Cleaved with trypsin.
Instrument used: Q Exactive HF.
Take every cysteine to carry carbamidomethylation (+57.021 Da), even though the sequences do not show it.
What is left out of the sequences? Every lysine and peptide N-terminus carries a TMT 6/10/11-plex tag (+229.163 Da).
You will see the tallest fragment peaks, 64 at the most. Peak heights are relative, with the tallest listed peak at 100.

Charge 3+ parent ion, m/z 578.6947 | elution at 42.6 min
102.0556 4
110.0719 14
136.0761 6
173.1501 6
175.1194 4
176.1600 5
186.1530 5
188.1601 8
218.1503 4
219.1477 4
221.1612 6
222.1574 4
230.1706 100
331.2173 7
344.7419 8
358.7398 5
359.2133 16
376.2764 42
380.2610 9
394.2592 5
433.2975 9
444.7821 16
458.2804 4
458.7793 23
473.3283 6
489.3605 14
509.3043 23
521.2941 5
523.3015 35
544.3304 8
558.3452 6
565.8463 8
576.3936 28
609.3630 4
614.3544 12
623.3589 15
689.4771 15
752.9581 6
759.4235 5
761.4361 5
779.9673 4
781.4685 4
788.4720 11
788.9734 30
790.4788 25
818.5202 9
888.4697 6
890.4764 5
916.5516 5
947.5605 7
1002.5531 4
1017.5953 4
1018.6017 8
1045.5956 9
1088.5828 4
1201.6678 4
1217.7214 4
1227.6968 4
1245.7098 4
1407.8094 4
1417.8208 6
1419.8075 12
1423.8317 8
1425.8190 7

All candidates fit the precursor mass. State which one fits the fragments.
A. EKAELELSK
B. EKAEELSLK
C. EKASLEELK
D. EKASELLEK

Option B. Matched b and y fragment ions: 10 for A, 16 for B, 9 for C and 6 for D.

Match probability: 0.99
Peak assignments:
y1 +K: 376.28
y2 +L: 489.36
y3 +S: 576.39
y4 +L: 689.48
y5 +E: 818.52
y6 +E: 947.56
y7 +A: 1018.60
b1 +E: 359.21
b2^2+ +K: 358.74
b3^2+ +A: 394.26
b4 +E: 916.55
b4^2+: 458.78
b5 +E: 1045.60
b5^2+: 523.30
b7 +LS: 1245.71
b7^2+: 623.36
b7-H2O: 1227.70
b7-H2O^2+: 614.35
a1: 331.22
a5: 1017.60
a7: 1217.72
internal KAE: 558.35
imm. E: 102.06
tag ion: 230.17